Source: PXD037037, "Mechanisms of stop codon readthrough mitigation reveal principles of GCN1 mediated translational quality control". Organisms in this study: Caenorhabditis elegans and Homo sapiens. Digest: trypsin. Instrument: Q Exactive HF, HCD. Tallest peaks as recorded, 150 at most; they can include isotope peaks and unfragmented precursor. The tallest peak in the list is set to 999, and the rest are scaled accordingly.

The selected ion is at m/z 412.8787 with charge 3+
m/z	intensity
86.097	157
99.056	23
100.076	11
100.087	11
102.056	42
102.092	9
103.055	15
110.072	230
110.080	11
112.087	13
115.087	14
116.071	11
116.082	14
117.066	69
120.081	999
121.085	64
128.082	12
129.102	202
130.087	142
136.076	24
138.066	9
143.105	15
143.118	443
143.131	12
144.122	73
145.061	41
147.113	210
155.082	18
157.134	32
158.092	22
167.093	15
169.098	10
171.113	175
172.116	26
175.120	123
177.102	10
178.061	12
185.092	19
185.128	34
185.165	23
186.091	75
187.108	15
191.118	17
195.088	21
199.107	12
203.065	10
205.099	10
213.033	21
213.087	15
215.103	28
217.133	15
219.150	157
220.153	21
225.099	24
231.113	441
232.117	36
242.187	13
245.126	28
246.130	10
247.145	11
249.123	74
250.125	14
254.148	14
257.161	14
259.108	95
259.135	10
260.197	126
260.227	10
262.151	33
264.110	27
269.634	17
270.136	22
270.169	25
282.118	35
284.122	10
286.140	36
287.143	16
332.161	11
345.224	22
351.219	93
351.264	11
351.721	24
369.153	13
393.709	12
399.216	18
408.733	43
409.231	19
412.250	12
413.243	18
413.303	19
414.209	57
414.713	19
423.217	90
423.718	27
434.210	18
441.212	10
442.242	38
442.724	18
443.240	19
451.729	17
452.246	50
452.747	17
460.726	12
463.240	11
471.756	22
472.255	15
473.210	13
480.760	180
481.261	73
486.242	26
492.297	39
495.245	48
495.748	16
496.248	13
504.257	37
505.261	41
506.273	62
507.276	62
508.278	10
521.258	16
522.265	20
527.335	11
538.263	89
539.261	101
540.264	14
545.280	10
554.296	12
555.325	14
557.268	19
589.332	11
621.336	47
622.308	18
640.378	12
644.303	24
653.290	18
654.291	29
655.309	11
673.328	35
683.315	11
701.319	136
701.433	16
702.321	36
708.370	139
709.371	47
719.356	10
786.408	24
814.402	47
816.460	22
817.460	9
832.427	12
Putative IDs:
#1 EFGSDGRVELK (99%)
Precursor error: -0.3 ppm
Cleavages seen: 7 of 10
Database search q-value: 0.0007
Source protein: RNA-binding protein FUS (fust-1, Q18265)
Organism: Caenorhabditis elegans
Residues the ladder does not order: G6-E9
Marked peaks:
120.08	Imm-F
147.11	y1
129.10	y1-H2O
480.76	y9^2
86.10	Imm-L/I
130.09	y1-NH3
260.20	y2
259.11	b2-H2O
351.22	y6^2
249.12	a2
481.26	y9^2 M+1
121.09	Imm-F M+1
452.25	y8^2
408.73	y7^2
102.06	a1
442.24	internal-GRVE
351.72	y6^2 M+1
471.76	y9-H2O^2
816.46	y7
409.23	y7^2 M+1
443.24	y8-H2O^2
452.75	y8^2 M+1
701.43	y6
472.26	y9-H2O^2 M+1
250.13	a2 M+1
112.09	Imm-R-NH3
242.19	y2-H2O
554.30	y10^2
817.46	y7 M+1